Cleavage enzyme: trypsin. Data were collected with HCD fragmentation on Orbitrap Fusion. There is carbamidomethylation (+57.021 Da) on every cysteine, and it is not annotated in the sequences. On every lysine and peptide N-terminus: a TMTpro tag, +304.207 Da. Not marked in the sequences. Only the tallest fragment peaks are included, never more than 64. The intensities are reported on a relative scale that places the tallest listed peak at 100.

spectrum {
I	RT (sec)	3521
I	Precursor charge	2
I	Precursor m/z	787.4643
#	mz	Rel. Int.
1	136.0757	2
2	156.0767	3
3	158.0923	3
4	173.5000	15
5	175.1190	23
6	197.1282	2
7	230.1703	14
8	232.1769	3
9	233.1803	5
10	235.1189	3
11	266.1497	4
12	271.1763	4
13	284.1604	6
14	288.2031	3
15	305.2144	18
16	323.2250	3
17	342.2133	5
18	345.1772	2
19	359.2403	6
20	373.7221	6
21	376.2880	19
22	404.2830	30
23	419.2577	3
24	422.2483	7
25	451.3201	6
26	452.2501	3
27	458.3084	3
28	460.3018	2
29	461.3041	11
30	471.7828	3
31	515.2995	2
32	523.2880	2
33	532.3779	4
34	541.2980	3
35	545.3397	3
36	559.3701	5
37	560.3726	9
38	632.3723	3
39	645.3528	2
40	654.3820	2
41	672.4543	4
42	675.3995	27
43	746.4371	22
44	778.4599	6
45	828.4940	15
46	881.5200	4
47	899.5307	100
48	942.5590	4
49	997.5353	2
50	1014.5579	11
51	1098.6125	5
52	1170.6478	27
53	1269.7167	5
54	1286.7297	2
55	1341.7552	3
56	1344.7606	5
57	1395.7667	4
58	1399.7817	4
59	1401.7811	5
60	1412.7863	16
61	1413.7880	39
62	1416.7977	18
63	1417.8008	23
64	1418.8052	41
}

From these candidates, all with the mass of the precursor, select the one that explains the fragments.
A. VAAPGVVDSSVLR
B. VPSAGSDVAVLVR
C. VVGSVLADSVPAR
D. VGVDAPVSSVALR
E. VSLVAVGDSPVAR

D; VGVDAPVSSVALR. Matched b and y ions per candidate: 5 for A, 3 for B, 5 for C, 17 for D and 3 for E.

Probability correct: 0.99
Ions assigned:
158.09	y1-NH3
175.12	y1
197.13	int(PV)
266.15	int(PVS-H2O)
271.18	y2-NH3
284.16	int(PVS)
288.20	y2
305.21	cleaved tag
342.21	y3-NH3
345.18	int(SSVA)
359.24	y3
376.29	a1
404.28	b1
458.31	y4
461.30	b2
532.38	a3
541.30	int(PVSSVA)
545.34	y5
560.37	b3
632.37	y6
675.40	b4
746.44	b5
778.46	prec-H2O²⁺
828.49	y8
881.52	y9-H2O
899.53	y9
942.56	b7
997.54	y10-NH3
1014.56	y10
1098.61	b9-H2O
1170.65	y12
1286.73	b11